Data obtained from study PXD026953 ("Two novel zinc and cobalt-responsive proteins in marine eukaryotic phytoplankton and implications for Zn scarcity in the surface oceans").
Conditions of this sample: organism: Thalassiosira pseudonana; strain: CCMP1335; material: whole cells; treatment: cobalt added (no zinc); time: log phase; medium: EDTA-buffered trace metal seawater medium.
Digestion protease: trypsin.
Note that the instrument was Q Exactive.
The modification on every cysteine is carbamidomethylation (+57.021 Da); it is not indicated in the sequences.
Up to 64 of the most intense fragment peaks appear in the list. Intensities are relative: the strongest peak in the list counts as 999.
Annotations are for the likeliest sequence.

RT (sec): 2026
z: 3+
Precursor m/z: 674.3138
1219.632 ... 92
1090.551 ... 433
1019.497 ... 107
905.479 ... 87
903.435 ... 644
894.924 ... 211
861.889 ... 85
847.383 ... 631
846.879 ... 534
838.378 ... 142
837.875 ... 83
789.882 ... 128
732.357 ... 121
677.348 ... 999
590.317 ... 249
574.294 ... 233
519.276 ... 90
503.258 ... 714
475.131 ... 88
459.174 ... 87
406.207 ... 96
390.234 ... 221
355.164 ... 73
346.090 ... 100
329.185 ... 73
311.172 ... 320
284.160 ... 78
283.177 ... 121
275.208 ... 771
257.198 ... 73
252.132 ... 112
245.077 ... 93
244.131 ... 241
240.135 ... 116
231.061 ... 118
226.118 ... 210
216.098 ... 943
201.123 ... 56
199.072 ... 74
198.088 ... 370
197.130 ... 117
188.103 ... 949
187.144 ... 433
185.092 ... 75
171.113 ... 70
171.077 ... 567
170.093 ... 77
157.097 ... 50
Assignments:
275.208	y2 +KK
390.234	y3 +D
519.276	y4 +E
590.317	y5 +A
677.348	y6 +S
1019.497	y9 +DNI
1090.551	y10 +A
846.879	y15++
903.435	y16++ +L
216.098	b2 +NT
329.185	b3 +L
257.198	y2-H2O
837.875	y15-H2O++
838.378	y15-NH3++
894.924	y16-NH3++
198.088	b2-H2O
199.072	b2-NH3
311.172	b3-H2O
188.103	a2
201.123	int IS
231.061	int DD
244.131	int DK
245.077	int DE
346.090	int DDD
459.174	int LDDD
475.131	int DDDE
847.383	y15++ isotope
Top hit: NTLDDDEKADNISAEDKK [0.99]
Elemental formula: C81H133N23O37; Calculated monoisotopic mass: 2019.9233 Da; Share of listed intensity explained: 70%; Cleavages seen: 9 of 17; Neutral mass: 2019.920 Da; Residues whose order the peaks leave open: N1-T2, D4-K8, D10-I12